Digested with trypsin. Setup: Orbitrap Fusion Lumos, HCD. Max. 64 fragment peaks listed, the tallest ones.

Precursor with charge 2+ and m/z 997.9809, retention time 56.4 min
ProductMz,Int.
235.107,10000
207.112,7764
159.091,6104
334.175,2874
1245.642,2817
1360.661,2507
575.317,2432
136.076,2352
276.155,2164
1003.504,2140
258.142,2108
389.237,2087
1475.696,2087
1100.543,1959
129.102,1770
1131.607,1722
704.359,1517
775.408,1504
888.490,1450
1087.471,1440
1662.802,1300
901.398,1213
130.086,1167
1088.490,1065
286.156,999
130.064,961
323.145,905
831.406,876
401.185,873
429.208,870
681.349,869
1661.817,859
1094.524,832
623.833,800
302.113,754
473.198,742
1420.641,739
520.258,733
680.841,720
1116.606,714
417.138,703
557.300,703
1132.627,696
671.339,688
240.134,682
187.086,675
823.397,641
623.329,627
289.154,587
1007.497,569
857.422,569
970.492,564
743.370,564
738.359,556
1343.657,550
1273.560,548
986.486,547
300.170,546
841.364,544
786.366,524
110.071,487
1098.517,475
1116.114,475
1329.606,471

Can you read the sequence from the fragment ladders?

Precursor m/z 997.9809, charge 2+, neutral mass 1993.947 Da.

y ladder, read from the C-terminal end, beginning with water plus a proton (19.018):
y2 276.155: +257.137 = perhaps E + K, or R + T (order unknown)
y3 389.237: +113.082 = L/I
y4 575.317: +186.080 = W
y5 704.359: +129.042 = E
y6 775.408: +71.049 = A
y7 888.490: +113.082 = L/I
y8 1003.504: +115.014 = D
y9 1131.607: +128.103 = K
y10 1245.642: +114.035 = N
y11 1360.661: +115.019 = a mass that would fit D
y12 1475.696: +115.035 = D
Last y -> MH+ (whole peptide): 519.26 = a gap (residues unknown)

We read the b series from the N-terminus, starting from a proton (1.007):
b2 235.107: +234.100 = perhaps A + Y, or F + S, or H + P (order unknown)
b3 334.175: +99.068 = V
b4 520.258: +186.083 = W
b? 1420.641: +900.383 = a gap (residues unknown)

So far the sequence reads <234.100>VWD<115.019>NKDLAEWL<257.137>, with masses in place of the unread parts. Leu and Ile weigh the same, so both are written L.

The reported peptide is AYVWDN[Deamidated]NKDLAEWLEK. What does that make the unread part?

AY weighs 234.100, for the gap of 234.100.
N[Deamidated] weighs 115.027, for the gap of 115.019.
EK weighs 257.138, for the gap of 257.137.
Peptide mass: 1993.942 Da (calculated).

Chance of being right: 0.98
Matched peaks:
129.102 y1-H2O
130.086 y1-NH3
136.076 imm(Y)
159.091 imm(W)
207.112 a2
235.107 b2
258.142 y2-H2O
276.155 y2
286.156 int(VW)
300.170 int(WL)
302.113 int(WD)
334.175 b3
389.237 y3
417.138 int(WDN[Deamidated])
473.198 int(DN[Deamidated]NK)
520.258 b4
557.300 y4-H2O
575.317 y4
623.329 y10^2
623.833 y10^2 isotope
680.841 y11^2
681.349 y11^2 isotope
704.359 y5
738.359 y12^2
775.408 y6
831.406 y13^2
888.490 y7
986.486 y8-NH3
1003.504 y8
1131.607 y9
1245.642 y10
1273.560 b11-H2O
1343.657 y11-NH3
1360.661 y11
1420.641 b12
1475.696 y12